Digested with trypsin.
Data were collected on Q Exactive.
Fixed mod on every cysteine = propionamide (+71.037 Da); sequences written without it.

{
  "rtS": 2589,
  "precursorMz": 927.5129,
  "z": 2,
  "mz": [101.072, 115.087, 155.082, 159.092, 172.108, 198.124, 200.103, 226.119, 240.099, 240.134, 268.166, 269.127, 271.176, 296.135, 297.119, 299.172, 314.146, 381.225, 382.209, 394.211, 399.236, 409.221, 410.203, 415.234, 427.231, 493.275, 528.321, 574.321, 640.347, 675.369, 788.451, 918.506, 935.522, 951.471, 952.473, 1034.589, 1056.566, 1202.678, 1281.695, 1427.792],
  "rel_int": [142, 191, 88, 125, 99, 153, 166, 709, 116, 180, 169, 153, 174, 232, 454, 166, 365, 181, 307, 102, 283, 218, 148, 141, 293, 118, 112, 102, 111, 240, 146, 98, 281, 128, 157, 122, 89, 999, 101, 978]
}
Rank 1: QAGGLPQPAVFITAEQVK [99%]
Modifications: none; Error: +3.5 ppm; Bonds covered: 9 of 17; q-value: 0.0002; Measured neutral mass: 1853.011 Da
Matched peaks:
a1	101.072
a2	172.108
int PQ-CO	198.124
b2	200.103
int PQ	226.119
b3-NH3	240.099
int GLP	268.166
b4-H2O	296.135
b4-NH3	297.119
int AGGL	299.172
b4	314.146
int PQPA	394.211
a5	399.236
b5-H2O	409.221
b5-NH3	410.203
int PAVF	415.234
b5	427.231
int PQPAV	493.275
int PAVFI	528.321
y5	574.321
int PQPAVF	640.347
y6	675.369
y7	788.451
precursor-H2O++	918.506
y8	935.522
y9	1034.589
y11	1202.678
y13	1427.792